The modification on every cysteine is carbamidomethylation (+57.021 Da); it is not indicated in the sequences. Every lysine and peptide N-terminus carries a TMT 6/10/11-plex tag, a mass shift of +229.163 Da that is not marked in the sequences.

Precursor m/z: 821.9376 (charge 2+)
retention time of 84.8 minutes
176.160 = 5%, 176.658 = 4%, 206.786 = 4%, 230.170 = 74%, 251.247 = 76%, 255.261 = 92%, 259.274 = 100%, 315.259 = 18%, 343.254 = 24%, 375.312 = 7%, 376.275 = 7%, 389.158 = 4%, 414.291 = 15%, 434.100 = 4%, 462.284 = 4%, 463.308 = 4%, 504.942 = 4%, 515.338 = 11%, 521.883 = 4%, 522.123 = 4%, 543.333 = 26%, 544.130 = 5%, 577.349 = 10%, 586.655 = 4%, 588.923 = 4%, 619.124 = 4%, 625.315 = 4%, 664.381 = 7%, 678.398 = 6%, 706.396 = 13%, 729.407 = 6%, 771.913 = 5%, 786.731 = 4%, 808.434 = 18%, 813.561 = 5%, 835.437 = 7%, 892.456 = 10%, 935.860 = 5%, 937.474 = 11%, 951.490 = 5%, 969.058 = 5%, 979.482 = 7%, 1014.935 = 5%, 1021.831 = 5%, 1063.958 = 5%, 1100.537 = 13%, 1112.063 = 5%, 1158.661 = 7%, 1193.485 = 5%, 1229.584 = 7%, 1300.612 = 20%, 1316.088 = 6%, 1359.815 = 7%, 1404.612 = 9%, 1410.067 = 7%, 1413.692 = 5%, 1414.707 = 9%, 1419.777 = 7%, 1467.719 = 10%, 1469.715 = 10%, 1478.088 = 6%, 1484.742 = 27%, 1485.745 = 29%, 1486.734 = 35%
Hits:
- LAEYEGSSNSK, 0.99
Modified residues: only the fixed ones; Chemical formula: C65[13C]8H117N15[15N]2O25; Calculated mass: 1641.8616 Da; Mass error: -0.6 ppm; Explained intensity: 36%; Bonds covered: 10 of 10; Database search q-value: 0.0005; Source protein: Uncharacterized protein (MGAL_10B029697, A0A8B6GZK4); Residues: 272-282; Order not fixed by the main ion series: none
Fragment assignments:
230.170,cleaved tag
315.259,a1+
343.254,b1+
376.275,y1+
414.291,b2+
463.308,y2+
515.338,a3+
543.333,b3+
577.349,y3+
664.381,y4+
678.398,a4+
706.396,b4+
808.434,y6+
835.437,b5+
892.456,b6+
937.474,y7+
951.490,a7+
979.482,b7+
1100.537,y8+
1229.584,y9+
1300.612,y10+

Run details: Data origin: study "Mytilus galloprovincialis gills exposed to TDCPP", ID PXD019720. Source organism: Mytilus galloprovincialis. The sample: run type: fraction series; material: gills; mixed conditions: control, solvent control (acetone) and TDCPP 10 µg/L at 7 and 28 days; extract: high pH reversed-phase peptide fraction; fraction: fraction 3. Proteolytic enzyme: trypsin. Acquisition was done on LTQ Orbitrap Elite.